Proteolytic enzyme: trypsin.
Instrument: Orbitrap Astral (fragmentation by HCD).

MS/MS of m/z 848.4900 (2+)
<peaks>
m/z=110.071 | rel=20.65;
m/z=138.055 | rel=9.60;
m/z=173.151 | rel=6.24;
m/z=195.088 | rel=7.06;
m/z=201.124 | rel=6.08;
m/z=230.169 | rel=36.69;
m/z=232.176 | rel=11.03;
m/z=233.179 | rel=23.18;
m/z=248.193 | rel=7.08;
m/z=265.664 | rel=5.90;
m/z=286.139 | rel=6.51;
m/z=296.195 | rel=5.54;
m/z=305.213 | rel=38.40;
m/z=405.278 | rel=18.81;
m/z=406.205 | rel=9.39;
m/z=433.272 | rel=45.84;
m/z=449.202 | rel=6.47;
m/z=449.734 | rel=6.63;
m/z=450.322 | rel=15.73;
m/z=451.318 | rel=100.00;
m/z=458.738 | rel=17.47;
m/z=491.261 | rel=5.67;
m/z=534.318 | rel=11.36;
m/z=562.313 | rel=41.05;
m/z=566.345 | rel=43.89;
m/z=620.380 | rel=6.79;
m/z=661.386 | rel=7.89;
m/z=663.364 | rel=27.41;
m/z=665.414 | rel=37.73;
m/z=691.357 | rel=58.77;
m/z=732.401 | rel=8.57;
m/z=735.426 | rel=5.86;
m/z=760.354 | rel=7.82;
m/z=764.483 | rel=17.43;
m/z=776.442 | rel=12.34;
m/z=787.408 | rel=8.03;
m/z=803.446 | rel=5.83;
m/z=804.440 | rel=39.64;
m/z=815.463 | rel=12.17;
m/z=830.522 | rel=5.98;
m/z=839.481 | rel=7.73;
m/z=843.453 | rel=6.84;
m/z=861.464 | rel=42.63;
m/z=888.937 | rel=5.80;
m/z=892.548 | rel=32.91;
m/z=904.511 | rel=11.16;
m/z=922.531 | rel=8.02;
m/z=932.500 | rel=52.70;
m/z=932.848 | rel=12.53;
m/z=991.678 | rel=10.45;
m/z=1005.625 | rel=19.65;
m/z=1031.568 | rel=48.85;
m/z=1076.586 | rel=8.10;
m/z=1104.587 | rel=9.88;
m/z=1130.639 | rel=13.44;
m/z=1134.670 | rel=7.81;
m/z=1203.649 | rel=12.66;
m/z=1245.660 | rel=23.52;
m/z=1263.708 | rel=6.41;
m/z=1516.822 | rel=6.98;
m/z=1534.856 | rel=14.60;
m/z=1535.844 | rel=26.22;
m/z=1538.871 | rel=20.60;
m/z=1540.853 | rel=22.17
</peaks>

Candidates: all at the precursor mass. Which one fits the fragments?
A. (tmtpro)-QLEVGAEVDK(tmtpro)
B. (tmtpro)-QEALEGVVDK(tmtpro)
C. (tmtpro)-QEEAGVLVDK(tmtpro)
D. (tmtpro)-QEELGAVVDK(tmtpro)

The peptide is (tmtpro)-QEELGAVVDK(tmtpro) (D).

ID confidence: 99%
Peak labels:
| m/z | ion |
|---|---|
| 451.318 | y1+ |
| 566.345 | y2+ |
| 665.414 | y3+ |
| 764.483 | y4+ |
| 892.548 | y6+ |
| 1005.625 | y7+ |
| 1134.670 | y8+ |
| 1263.708 | y9+ |
| 433.272 | b1+ |
| 562.313 | b2+ |
| 691.357 | b3+ |
| 804.440 | b4+ |
| 861.464 | b5+ |
| 932.500 | b6+ |
| 1031.568 | b7+ |
| 1130.639 | b8+ |
| 1245.660 | b9+ |
| 787.408 | b4-NH3+ |
| 843.453 | b5-H2O+ |
| 405.278 | a1+ |
| 534.318 | a2+ |
| 663.364 | a3+ |
| 776.442 | a4+ |
| 839.481 | precursor-H2O++ |
| 305.213 | intact tag |